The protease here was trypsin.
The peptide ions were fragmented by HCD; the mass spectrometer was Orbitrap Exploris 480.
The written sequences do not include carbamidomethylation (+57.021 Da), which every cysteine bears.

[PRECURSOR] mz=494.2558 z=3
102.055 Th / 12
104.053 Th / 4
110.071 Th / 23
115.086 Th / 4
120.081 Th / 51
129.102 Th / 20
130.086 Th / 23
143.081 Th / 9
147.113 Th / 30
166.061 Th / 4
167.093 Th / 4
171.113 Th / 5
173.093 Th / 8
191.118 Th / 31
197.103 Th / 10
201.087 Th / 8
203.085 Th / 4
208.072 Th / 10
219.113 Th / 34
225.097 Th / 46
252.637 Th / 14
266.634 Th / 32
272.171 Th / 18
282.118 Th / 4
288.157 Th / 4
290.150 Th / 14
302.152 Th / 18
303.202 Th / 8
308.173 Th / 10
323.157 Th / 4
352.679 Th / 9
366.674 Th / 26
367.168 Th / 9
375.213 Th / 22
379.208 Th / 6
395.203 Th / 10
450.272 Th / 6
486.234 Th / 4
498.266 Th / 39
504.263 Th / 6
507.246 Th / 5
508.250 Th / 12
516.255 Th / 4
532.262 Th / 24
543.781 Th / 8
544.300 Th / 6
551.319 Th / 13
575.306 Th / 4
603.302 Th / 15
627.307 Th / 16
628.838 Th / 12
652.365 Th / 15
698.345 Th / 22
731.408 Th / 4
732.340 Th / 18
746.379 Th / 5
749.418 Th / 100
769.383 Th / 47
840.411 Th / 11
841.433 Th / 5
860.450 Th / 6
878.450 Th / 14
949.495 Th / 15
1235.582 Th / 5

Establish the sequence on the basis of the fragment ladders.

The precursor ion (m/z 494.2558, charge 3+) has a neutral mass of 1479.746 Da.

y ions, from the C-terminus, starting at water plus a proton (19.018):
y1 147.113: +128.095 = K
y 303.202: +156.089 = possibly R, or G + V (order not shown)
y 450.272: +147.070 = F
y 551.319: +101.047 = T
y 652.365: +101.046 = T
y 749.418: +97.053 = P
y 878.450: +129.032 = E
y 949.495: +71.045 = A
From the last y ion to the intact peptide (MH+): 531.26 = residues not identified by this step

The b-ion series, read from the N-terminus, with a start of 1.007 (one proton):
b2 225.097: +224.090 = possibly H + S (order not shown)
b3 282.118: +57.021 = G
b4 395.203: +113.085 = L/I
b5 532.262: +137.059 = H
b6 603.302: +71.040 = A
b7 732.340: +129.038 = E
b 1235.582: +503.242 = residues not identified by this step
Mass difference, last b ion to MH+ minus H2O: 227.16 = possibly K + V (order not shown)

b 1235.582 plus y 303.202 differs from the neutral mass plus two protons by 57.02 = G
b 1235.582 plus y 147.113 differs from the neutral mass plus two protons by 99.07 = V

These singly charged ions give only part of the sequence: [224.090 Da]GLHAEPTTFGVK. Mass does not tell L from I, so L stands for either.

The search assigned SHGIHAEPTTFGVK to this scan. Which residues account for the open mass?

224.090: SH, 224.091 by calculation
Peptide mass: 1479.747 Da (calculated).

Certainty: high
Peak identities:
749.418 → y7
120.081 → immonium F
225.097 → b2
266.634 → b5 2+
147.113 → y1
366.674 → b7 2+
532.262 → b5
130.086 → y1-NH3
110.071 → immonium H
375.213 → y7 2+
129.102 → y1-H2O
732.340 → b7
302.152 → b6 2+
652.365 → y6
603.302 → b6
949.495 → y9
878.450 → y8
551.319 → y5
628.838 → y12 2+
102.055 → immonium E
308.173 → int HGI
197.103 → a2
395.203 → b4
543.781 → y10 2+
201.087 → int AE
173.093 → int AE-CO
303.202 → y3
504.263 → a5
450.272 → y4
379.208 → int GIHA
860.450 → y8-H2O
507.246 → b10-H2O 2+
171.113 → int GI
1235.582 → b12
282.118 → b3
731.408 → y7-H2O
575.306 → a6
Another precursor seems to contribute: FAAAEPEPR [z=2] - b2 219.113, y2 272.171, b3 290.150, y4 498.266, y5 627.307, y6 698.345, y7 769.383